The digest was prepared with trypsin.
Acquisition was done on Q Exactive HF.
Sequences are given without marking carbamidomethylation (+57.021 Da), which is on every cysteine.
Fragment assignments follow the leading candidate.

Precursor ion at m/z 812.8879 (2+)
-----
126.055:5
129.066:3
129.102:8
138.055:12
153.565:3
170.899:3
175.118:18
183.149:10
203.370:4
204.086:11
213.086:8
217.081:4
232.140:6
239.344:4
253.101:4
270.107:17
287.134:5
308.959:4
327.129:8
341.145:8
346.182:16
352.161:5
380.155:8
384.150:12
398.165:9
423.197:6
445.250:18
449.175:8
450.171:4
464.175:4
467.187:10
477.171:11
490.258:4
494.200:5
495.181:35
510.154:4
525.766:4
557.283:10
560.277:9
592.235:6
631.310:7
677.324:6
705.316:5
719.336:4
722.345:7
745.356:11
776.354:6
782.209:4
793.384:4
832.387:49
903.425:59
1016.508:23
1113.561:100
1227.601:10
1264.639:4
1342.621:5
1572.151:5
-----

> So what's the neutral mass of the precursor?
1623.761 Da, which is the difference m/z − 1.00728 multiplied by 2.

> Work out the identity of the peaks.
b2 129.07
y1 175.12
internal PD 213.09
y2 232.14
internal GPD 270.11
internal PDN 327.13
internal AGPD 341.15
y3 346.18
b5-H2O 380.16
internal GPDN 384.15
b5 398.17
y4 445.25
b6-H2O 494.20
b6-NH3 495.18
y11++ 557.28
y5 560.28
b7-NH3 592.24
y6 631.31
b8-NH3 705.32
b8 722.35
y7 745.36
b9-NH3 776.35
b9 793.38
y8 832.39
y9 903.43
y10 1016.51
y11 1113.56
y12 1227.60
y13 1342.62

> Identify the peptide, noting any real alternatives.
GAGPDNPIASNADVNGR, probability 0.99

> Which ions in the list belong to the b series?
b2, b5, b8 and b9.

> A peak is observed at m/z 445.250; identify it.
It is y4 at m/z 445.250: the last 4 residues (VNGR), charge 1+.

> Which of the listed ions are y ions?
y1, y2, y3, y4, y5, y6, y7, y8, y9, y10, y11, y12 and y13.

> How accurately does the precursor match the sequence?
Using the theoretical m/z of 812.8873, one obtains an error of +0.7 ppm.